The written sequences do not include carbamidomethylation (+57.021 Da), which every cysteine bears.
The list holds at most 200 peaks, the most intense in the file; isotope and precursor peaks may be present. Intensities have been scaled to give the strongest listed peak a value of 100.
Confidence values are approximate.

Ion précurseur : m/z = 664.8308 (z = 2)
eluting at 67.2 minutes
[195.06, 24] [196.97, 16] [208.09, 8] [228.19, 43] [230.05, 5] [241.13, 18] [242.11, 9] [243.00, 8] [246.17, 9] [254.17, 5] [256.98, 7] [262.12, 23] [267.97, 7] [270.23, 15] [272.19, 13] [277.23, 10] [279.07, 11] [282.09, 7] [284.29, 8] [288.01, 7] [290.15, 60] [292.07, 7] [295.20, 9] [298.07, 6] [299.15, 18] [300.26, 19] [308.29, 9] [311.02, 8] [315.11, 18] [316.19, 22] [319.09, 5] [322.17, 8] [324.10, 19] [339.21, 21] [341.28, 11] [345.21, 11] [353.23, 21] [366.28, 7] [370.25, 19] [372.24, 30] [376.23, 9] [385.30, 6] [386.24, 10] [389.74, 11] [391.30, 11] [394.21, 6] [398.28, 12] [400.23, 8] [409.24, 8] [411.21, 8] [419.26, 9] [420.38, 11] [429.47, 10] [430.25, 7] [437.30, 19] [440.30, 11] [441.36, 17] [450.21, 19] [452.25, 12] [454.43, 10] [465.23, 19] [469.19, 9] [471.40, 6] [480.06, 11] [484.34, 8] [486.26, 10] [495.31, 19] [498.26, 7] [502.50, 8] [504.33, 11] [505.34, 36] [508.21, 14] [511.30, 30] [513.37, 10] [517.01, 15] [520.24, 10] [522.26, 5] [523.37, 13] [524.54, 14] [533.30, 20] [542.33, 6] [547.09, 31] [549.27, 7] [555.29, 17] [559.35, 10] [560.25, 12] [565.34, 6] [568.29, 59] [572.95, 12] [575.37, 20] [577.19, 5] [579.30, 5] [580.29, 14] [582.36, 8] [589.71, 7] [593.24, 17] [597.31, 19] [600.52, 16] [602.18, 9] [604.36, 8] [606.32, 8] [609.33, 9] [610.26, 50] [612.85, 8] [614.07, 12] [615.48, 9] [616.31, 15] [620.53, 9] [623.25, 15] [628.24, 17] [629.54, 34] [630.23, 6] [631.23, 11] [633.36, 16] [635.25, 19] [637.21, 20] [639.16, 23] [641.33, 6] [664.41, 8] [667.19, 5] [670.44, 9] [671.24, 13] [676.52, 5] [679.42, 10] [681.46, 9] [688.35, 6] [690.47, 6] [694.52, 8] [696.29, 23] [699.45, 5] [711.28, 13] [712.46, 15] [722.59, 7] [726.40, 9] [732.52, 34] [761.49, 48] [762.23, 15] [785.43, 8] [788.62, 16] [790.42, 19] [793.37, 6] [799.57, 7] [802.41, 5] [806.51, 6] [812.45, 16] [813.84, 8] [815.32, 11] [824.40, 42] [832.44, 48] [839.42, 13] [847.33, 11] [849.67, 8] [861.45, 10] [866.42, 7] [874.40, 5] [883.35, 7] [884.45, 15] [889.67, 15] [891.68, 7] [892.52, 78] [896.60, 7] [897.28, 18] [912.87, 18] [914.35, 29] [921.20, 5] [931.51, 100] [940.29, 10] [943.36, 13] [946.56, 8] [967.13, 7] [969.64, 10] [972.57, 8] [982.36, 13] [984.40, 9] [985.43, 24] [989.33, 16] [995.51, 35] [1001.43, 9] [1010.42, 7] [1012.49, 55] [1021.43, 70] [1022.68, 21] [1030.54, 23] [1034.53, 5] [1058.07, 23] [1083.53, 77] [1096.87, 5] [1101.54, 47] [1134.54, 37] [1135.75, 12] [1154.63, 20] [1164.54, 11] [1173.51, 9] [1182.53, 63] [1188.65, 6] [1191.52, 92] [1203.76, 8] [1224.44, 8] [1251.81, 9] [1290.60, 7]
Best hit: HGLECVQCVVK
Assignment confidence: 0.99
Formula: C55H93N17O17S2 | Share of listed intensity explained: 25% | Cleavages seen: 10 of 10 | Precursor neutral mass: 1327.647 Da | Order not shown by the fragments: none
Peaks accounted for: 1191.52 y10, 892.52 y7, 1083.53 b9, 1021.43 y8, 1182.53 b10, 290.15 b3-H2O, 228.19 y2-H2O, 824.40 b7, 1134.54 y9, 505.34 y4, 732.52 y6, 195.06 b2, 696.29 b6, 597.31 b5, 437.30 b4, 633.36 y5, 345.21 y3, 1164.54 b10-H2O, 419.26 b4-H2O, 308.29 b3, 984.40 b8, 246.17 y2, 409.24 a4, 806.51 b7-H2O, 579.30 b5-H2O

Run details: The biological source of the sample is Leishmania donovani. Recorded for this sample: strain: HU3; material: promastigote cells; time: mid-logarithmic growth phase; medium: RPMI with 10% fetal bovine serum and hemin. Protein cleavage by trypsin. Recorded on LTQ Orbitrap Velos. Expect fragment mass errors of up to 0.5 m/z.